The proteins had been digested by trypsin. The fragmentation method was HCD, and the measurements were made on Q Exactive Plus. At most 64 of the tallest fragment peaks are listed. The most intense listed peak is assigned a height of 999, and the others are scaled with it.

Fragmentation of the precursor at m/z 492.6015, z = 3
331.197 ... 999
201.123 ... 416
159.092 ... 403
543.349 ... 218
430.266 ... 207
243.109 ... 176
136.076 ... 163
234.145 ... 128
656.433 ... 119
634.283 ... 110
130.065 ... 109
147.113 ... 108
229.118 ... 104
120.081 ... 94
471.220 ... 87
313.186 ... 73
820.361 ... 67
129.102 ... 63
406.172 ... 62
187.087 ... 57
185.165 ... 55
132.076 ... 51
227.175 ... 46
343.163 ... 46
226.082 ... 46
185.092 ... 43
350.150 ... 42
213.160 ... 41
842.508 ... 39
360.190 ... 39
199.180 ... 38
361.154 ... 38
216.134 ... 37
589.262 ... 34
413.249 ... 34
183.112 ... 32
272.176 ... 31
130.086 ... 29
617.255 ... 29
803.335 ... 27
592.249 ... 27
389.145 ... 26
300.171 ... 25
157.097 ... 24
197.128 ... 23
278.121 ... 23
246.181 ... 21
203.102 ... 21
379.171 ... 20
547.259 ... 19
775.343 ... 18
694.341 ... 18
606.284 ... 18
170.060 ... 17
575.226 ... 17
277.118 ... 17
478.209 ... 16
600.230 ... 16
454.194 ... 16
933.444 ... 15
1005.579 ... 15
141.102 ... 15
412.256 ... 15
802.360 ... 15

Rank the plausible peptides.
DLNQYWIIVPSK - secure

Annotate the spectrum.
- y1-18, 129.102
- y1-17, 130.086
- imm Y, 136.076
- y1, 147.113
- y3-18(2+), 157.097
- imm W, 159.092
- int PS, 185.092
- int IV-28, 185.165
- int VP, 197.128
- int II-28, 199.180
- a2, 201.123
- int IV, 213.160
- y2-18, 216.134
- int II, 227.175
- b2, 229.118
- y2, 234.145
- int NQ, 243.109
- y5(2+), 272.176
- int WI, 300.171
- y3-18, 313.186
- y3, 331.197
- b3, 343.163
- int YW, 350.150
- int NQY, 406.172
- y4-18, 412.256
- y7-17(2+), 413.249
- y4, 430.266
- b4-17, 454.194
- b4, 471.220
- int QYW, 478.209
- y5, 543.349
- int NQYW, 592.249
- a5, 606.284
- b5-17, 617.255
- b5, 634.283
- y6, 656.433
- b6-17, 803.335
- b6, 820.361
- y7, 842.508
- b7, 933.444
- y8, 1005.579

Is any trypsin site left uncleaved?
No missed cleavages.

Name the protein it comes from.
Ricin B lectin domain-containing protein (AXG93_4079s1000, A0A176VUP4), residues 325 to 336.